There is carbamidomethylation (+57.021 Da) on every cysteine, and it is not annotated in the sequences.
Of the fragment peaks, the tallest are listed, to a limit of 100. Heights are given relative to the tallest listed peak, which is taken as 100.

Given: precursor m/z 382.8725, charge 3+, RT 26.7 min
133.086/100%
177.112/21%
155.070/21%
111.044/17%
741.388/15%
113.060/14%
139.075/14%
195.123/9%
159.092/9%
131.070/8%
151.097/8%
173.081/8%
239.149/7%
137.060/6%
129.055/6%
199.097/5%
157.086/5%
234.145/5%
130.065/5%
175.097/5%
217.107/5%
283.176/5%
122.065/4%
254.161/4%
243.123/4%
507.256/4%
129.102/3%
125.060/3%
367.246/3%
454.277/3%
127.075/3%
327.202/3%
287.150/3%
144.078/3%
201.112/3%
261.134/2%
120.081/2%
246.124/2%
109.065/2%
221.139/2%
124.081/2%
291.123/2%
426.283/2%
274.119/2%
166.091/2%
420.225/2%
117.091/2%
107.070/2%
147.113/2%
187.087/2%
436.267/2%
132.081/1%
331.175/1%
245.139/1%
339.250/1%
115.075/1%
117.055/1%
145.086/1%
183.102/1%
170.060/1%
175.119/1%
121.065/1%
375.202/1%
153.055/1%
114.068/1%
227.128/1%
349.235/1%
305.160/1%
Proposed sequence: RPLSWSWSK
Confidence in the match: 90%
Modified residues: none; Intensity explained: 11%; Bonds covered: 7 of 8; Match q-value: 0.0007; Taxon: Drosophila melanogaster; Measured neutral mass: 1145.596 Da; Order taken from the database: R1-P2
Peak assignments: imm(W) at 159.09 | y2 at 234.15 | b2 at 254.16 | y4 at 507.26 | y1-H2O at 129.10 | b3 at 367.25 | b4 at 454.28 | y2-NH3^2 at 109.07 | a4 at 426.28 | y3 at 420.23 | y1 at 147.11 | b4-H2O at 436.27 | a3 at 339.25 | b3-H2O^2 at 175.12 | b3-H2O at 349.24

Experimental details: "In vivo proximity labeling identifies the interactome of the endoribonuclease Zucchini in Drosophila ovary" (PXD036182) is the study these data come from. organism=Drosophila melanogaster. Sample conditions: material: ovary; extract: streptavidin-enriched biotinylated peptides. For digestion, trypsin was used. MS2 spectra: HCD, acquired on Orbitrap Eclipse.